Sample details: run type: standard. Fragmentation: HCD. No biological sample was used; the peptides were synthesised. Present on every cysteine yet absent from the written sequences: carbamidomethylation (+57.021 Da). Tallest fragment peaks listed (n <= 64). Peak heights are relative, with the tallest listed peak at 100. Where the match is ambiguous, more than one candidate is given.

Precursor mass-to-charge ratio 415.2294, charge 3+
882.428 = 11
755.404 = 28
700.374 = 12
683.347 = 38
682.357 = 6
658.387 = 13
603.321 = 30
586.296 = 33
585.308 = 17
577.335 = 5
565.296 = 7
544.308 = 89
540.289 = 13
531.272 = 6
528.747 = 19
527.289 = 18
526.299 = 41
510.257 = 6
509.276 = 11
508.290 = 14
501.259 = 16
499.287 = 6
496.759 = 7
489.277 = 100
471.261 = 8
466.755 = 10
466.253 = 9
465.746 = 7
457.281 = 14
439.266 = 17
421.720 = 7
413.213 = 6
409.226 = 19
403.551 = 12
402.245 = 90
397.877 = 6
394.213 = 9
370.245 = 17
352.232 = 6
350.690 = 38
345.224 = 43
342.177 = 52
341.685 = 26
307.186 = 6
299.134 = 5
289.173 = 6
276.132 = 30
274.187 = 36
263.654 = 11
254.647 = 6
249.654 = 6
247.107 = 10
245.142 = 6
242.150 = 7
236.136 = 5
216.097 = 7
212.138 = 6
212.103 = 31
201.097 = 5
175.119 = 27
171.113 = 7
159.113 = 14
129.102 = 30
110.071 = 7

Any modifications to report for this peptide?
No, there is none to report.

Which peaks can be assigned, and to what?
175.119 y1
274.187 y2
345.224 y3
402.245 y4
489.277 y5
245.142 y5 2+
603.321 y6
700.374 y7
350.690 y7 2+
370.245 b3
457.281 b4
544.308 b5
755.404 b7
421.720 b8 2+
236.136 y5-H2O 2+
585.308 y6-H2O
586.296 y6-NH3
682.357 y7-H2O
683.347 y7-NH3
341.685 y7-H2O 2+
342.177 y7-NH3 2+
352.232 b3-H2O
439.266 b4-H2O
526.299 b5-H2O
263.654 b5-H2O 2+
413.213 b8-NH3 2+
882.428 b9-NH3
409.226 p-H2O 3+
171.113 internal-AV
212.103 internal-PN
216.097 internal-QS
242.150 internal-LQ
299.134 internal-SPN

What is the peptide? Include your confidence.
KLQSSPNSGAVR - very high

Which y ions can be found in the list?
y1, y2, y3, y4, y5, y6 and y7.

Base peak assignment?
mz=489.277; ion=y5; description=the last 5 residues (SGAVR), charge 1+

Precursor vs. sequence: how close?
Taking 415.2300 as the calculated m/z, the error equals -1.3 ppm.

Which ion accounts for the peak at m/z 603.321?
Ion: y6. m/z: 603.321. Corresponds to the last 6 residues (NSGAVR), charge 1+.